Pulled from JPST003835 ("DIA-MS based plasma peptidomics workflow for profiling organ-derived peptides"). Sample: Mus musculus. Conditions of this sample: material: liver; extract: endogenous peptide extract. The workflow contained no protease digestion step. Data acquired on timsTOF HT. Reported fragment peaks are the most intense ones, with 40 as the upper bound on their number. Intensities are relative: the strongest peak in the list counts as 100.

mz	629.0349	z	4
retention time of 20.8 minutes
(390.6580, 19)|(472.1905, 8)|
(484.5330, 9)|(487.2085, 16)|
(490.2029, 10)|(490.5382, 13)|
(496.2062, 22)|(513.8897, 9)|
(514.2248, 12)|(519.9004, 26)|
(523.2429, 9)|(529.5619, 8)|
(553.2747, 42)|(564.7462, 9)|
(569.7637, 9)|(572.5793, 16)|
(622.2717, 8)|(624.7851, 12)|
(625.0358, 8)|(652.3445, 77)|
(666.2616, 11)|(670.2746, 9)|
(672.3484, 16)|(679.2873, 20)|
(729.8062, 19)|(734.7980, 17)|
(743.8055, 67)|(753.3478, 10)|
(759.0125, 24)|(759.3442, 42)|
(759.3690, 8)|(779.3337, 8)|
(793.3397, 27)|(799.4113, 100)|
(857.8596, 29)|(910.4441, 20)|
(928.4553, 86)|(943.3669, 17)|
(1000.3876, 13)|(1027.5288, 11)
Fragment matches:
mz,ion
553.2747,y5
652.3445,y6
799.4113,y7
928.4553,y8
1027.5288,y9
666.2616,b5
390.6580,b6++
943.3669,b7
472.1905,b7++
1000.3876,b8
564.7462,b9++
679.2873,b11++
743.8055,b12++
496.2062,b12+++
793.3397,b13++
857.8596,b14++
759.0125,b19+++
910.4441,y8-H2O
670.2746,b11-H2O++
734.7980,b12-H2O++
624.7851,precursor-NH3++++
625.0358,precursor-NH3++++ M+1
759.3442,b19+++ M+1
Best hit: (ac)-AHYHDNYGKNDEVEFVRTGYG [99%]
Molecular formula: C111H153N31O37
Monoisotopic mass: 2512.1044 Da
Precursor error: +2.4 ppm
Intensity explained: 77%
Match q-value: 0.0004
From protein: Uricase (Uox, P25688)
Taxon: Mus musculus
Residues the ladder does not order: A1-D5, N10-D11, R17-G19, Y20-G21